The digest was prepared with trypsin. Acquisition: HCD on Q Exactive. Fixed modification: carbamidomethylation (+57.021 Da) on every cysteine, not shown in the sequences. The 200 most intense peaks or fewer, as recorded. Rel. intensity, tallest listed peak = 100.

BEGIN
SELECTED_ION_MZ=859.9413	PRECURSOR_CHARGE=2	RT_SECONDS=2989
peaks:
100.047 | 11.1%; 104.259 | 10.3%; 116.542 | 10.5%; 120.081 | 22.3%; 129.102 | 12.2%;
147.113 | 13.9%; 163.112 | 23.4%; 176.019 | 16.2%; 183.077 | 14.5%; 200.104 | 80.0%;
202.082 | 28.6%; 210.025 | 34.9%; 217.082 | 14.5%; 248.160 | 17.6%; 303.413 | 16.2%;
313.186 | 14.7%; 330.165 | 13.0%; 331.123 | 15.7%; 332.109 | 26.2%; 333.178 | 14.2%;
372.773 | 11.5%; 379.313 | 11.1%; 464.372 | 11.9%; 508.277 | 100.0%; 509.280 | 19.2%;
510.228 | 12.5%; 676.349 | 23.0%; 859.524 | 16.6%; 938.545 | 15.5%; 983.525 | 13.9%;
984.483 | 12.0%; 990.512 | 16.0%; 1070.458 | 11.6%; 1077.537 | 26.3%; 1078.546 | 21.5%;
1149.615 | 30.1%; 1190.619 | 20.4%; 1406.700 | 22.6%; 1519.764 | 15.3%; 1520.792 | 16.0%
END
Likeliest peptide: AQLSELSNTVTELGEK 0.99
Formula: C72H123N19O29
Error: -3.1 ppm
Bonds covered: 8 of 15
Observed mass: 1717.868 Da
Peak identities: 147.113 y1+ +K, 333.178 y3+ +GE, 676.349 y6+ +TEL, 990.512 y9+ +NTV, 1077.537 y10+ +S, 1190.619 y11+ +L, 1406.700 y13+ +SE, 1519.764 y14+ +L, 200.104 b2+ +AQ, 313.186 b3+ +L, 129.102 y1-H2O+, 183.077 b2-NH3+, 330.165 internal LSE, 1078.546 y10+ iso1